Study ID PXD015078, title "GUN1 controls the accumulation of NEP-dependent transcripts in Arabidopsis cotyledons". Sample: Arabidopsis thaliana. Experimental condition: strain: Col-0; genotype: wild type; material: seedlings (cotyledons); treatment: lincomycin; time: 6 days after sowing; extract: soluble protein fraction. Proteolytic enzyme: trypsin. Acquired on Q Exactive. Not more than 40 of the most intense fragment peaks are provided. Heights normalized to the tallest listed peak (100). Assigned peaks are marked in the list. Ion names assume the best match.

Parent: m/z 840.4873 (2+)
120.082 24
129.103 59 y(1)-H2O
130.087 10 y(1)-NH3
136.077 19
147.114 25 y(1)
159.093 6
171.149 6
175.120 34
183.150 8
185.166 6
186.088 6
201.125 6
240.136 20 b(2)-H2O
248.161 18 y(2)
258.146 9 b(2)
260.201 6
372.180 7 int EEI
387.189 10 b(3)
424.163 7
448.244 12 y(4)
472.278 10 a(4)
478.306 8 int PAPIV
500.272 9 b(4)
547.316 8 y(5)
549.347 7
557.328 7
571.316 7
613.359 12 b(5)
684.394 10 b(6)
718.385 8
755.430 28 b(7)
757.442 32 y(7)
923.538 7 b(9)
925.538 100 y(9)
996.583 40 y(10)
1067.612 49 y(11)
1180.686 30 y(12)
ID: KEEILAAPAPIVAETK
Reliability: 0.99
Other contenders: -
Mods: none
Chemical formula: C76H130N18O24
Bonds covered: 11 of 15
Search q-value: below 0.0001
Protein: Patellin-2 (PATL2, Q56ZI2)
Order not fixed by the main ion series: K1-E2, P8-A9, P10-I11, A13-E14